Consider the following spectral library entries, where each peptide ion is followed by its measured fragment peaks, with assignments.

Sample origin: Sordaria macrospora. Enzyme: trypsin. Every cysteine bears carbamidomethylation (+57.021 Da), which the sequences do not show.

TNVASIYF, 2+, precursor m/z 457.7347
70.064 2
72.081 4 imm V
74.061 2 a1
86.097 13 imm L/I
91.055 1
120.081 66 imm F
131.049 2
136.075 100 imm Y
149.059 1
166.086 79 y1
171.112 1 VA internal
186.123 3 NV-CO internal
201.123 1 SI internal
214.118 5 NV internal
216.097 23 b2
240.134 4
249.161 2
254.151 4 ASI-H2O internal
270.145 1
272.159 1 ASI internal
284.160 3
287.170 2 a3
297.157 1 b3-H2O
315.166 15 b3
329.148 14 y2
341.180 1
367.163 2
369.176 1 b4-NH3
380.191 1
381.178 1
383.228 1
384.186 2
386.202 6 b4
398.201 5
410.201 2
420.188 1
433.210 1
437.213 2
438.197 5
454.265 2
455.225 12 b5-H2O
473.234 5 b5
480.247 1
497.272 10
523.287 4
533.273 1
541.300 2
551.282 4
568.309 6 b6-H2O
569.300 4
586.319 3 b6
Chance of being right: 0.99